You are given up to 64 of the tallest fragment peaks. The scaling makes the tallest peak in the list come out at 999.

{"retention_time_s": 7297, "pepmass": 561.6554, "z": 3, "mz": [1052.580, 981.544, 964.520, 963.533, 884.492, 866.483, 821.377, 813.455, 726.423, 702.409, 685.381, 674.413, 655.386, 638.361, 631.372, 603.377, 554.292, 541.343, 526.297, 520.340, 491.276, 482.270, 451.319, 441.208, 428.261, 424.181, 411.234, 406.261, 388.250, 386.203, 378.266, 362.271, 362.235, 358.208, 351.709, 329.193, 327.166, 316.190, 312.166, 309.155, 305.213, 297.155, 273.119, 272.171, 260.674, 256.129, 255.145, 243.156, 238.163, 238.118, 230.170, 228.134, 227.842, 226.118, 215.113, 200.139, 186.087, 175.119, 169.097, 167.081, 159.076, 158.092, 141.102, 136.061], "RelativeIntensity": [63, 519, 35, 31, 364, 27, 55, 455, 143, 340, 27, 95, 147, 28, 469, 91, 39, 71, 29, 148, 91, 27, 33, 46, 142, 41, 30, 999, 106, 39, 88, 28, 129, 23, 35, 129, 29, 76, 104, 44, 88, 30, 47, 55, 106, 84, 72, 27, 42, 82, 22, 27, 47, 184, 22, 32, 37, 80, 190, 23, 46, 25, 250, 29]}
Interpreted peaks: 175.119 y1+; 272.171 y2+; 329.193 y3+; 428.261 y4+; 541.343 y5+; 655.386 y6+; 726.423 y7+; 813.455 y8+; 884.492 y9+; 981.544 y10+; 491.276 y10++; 1052.580 y11+; 406.261 b1+; 631.372 b3+; 702.409 b4+; 158.092 y1-NH3+; 255.145 y2-NH3+; 312.166 y3-NH3+; 411.234 y4-NH3+; 638.361 y6-NH3+; 866.483 y9-H2O+; 963.533 y10-H2O+; 964.520 y10-NH3+; 482.270 y10-H2O++; 685.381 b4-NH3+; 378.266 a1+; 603.377 a3+; 674.413 a4+; 141.102 int AP-CO; 159.076 int AS; 169.097 int AP; 186.087 int AN; 200.139 int NL-CO; 226.118 int PQ; 228.134 int NL; 238.118 int PAS-H2O; 256.129 int PAS; 273.119 int SAN; 297.155 int PQA; 327.166 int APAS; 386.203 int SANL; 441.208 int PASAN; 554.292 int PASANL; 305.213 intact tag
ID: (tmtpro)-TPQAPASANLVGPR [0.99]
Mods: a TMTpro tag on the N-terminus | Molecular formula: C67[13C]7H124N20[15N]2O22 | Monoisotopic mass: 1681.9436 Da | Error: +0.5 ppm | Explained intensity: 85% | Bond coverage: 12 of 13 | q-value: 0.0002 | Source protein: Serine/arginine repetitive matrix protein 2 (SRRM2, Q9UQ35) | Position in protein: 2329-2342 | Species: Homo sapiens | Neutral mass: 1681.944 Da

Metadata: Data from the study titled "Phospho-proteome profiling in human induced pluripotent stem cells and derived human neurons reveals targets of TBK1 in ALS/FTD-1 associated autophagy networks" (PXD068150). The material is from Homo sapiens. The peptides come from proteins digested with trypsin. Fragmentation type: HCD.